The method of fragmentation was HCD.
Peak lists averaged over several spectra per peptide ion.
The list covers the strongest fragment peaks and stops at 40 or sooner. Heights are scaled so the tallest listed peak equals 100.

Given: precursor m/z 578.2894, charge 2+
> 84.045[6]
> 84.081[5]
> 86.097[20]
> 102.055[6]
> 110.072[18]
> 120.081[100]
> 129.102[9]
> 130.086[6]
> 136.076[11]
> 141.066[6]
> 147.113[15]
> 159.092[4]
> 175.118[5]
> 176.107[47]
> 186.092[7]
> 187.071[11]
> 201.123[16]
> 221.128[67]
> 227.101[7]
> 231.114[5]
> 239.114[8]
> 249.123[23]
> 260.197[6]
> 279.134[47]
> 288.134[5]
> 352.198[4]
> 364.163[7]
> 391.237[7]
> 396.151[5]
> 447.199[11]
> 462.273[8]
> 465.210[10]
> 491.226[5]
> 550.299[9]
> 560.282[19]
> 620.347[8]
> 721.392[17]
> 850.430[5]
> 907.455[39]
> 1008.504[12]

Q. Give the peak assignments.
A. Imm-E-H2O (84.045) | Imm-K-NH3 (84.081) | Imm-L/I (86.097) | Imm-E (102.055) | Imm-F (120.081) | y1-H2O (129.102) | y1-NH3 (130.086) | y1 (147.113) | int(GE) (187.071) | a2 (221.128) | b2-H2O (231.114) | b2 (249.123) | y2 (260.197) | b3-H2O (288.134) | y7-H2O^2 (352.198) | y3 (391.237) | y4 (462.273) | y6 (620.347) | y7 (721.392) | y8 (850.430) | y9 (907.455) | y10 (1008.504)

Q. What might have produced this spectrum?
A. FTGETSAAMLK
ID confidence: confident, 99%
Alternative assignments: none

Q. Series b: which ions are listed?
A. b2.

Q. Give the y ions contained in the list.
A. y1, y2, y3, y4, y6, y7, y8, y9 and y10.

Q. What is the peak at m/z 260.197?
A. m/z 260.197 represents y2, namely the last 2 residues (LK), charge 1+.

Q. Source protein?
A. Triosephosphate isomerase (tpiA, P0A858), residues 74 to 84.